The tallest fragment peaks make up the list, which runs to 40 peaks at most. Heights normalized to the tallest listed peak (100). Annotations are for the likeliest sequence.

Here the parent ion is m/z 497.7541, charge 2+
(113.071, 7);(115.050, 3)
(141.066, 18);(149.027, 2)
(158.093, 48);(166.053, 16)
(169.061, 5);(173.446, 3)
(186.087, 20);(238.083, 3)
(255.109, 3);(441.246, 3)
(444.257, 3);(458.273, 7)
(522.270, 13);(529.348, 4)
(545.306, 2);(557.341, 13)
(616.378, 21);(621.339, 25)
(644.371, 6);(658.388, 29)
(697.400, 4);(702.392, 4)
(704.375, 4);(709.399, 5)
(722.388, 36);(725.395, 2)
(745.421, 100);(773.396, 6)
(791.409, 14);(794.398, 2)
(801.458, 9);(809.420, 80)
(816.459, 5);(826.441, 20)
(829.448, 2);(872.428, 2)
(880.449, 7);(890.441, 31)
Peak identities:
* 158.093 = a2
* 166.053 = y1
* 169.061 = b2-NH3
* 186.087 = b2
* 255.109 = b3-H2O
* 444.257 = internal STVR
* 458.273 = y4-CH4SO
* 522.270 = y4
* 557.341 = y5-CH4SO
* 621.339 = y5
* 658.388 = y6-CH4SO
* 704.375 = y6-H2O
* 722.388 = y6
* 745.421 = y7-CH4SO
* 791.409 = y7-H2O
* 801.458 = a8
* 809.420 = y7
* 816.459 = y8-CH4SO
* 829.448 = b8
* 880.449 = y8
Best candidate: NASTVRTVM[Oxidation] - 99%
Modified residues: oxidation on M9
Molecular formula: C39H71N13O15S
Calculated mass: 993.4913 Da
Precursor mass error: +2.3 ppm
Backbone bonds with an ion: 6 of 8
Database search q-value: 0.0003
Protein: F-box/WD repeat-containing protein 5 (FBXW5, Q969U6)
Position in protein: 245-253
Protein's organism: Homo sapiens
Measured neutral mass: 993.494 Da

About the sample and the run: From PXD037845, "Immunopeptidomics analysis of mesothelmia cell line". Species of origin: Homo sapiens. The peptides were analyzed without enzymatic digestion. Note that the instrument was Orbitrap Fusion.